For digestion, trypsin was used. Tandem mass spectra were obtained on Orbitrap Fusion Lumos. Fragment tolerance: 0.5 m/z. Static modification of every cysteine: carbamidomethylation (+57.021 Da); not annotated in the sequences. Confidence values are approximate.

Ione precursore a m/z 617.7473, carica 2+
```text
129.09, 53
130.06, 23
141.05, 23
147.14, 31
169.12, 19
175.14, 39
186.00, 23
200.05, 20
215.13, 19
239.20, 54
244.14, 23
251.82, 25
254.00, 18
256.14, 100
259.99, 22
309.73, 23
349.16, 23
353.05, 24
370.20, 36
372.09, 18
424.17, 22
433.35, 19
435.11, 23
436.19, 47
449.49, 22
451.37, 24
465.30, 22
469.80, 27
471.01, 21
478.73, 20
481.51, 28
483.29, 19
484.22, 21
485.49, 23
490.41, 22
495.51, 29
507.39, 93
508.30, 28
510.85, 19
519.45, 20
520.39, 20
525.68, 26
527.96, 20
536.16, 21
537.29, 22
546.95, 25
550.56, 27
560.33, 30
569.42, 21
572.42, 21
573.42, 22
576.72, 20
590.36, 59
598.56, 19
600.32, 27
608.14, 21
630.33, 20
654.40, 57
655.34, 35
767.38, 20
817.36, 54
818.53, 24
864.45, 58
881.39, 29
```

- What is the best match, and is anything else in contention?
  S(+79.97)ADNLM(+15.99)ASSSR
Confidence: 99%

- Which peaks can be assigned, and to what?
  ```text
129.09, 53 ?
130.06, 23 ?
141.05, 23 b_2-H3PO4
147.14, 31 ?
169.12, 19 ?
175.14, 39 y_1
186.00, 23 ?
200.05, 20 ?
215.13, 19 ?
239.20, 54 b_2
244.14, 23 ?
251.82, 25 ?
254.00, 18 ?
256.14, 100 b_3-H3PO4
259.99, 22 ?
309.73, 23 ?
349.16, 23 y_3
353.05, 24 ?
370.20, 36 b_4-H3PO4
372.09, 18 ?
424.17, 22 ?
433.35, 19 ?
435.11, 23 ?
436.19, 47 y_4
449.49, 22 ?
451.37, 24 ?
465.30, 22 ?
469.80, 27 ?
471.01, 21 ?
478.73, 20 ?
481.51, 28 ?
483.29, 19 b_5-H3PO4
484.22, 21 ?
485.49, 23 ?
490.41, 22 ?
495.51, 29 ?
507.39, 93 y_5
508.30, 28 y_5+i
510.85, 19 ?
519.45, 20 ?
520.39, 20 ?
525.68, 26 ?
527.96, 20 ?
536.16, 21 ?
537.29, 22 ?
546.95, 25 ?
550.56, 27 ?
560.33, 30 ?
569.42, 21 ?
572.42, 21 ?
573.42, 22 ?
576.72, 20 ?
590.36, 59 ?
598.56, 19 ?
600.32, 27 ?
608.14, 21 ?
630.33, 20 b_6-H3PO4
654.40, 57 y_6
655.34, 35 ?
767.38, 20 y_7
817.36, 54 ?
818.53, 24 ?
864.45, 58 ?
881.39, 29 y_8
```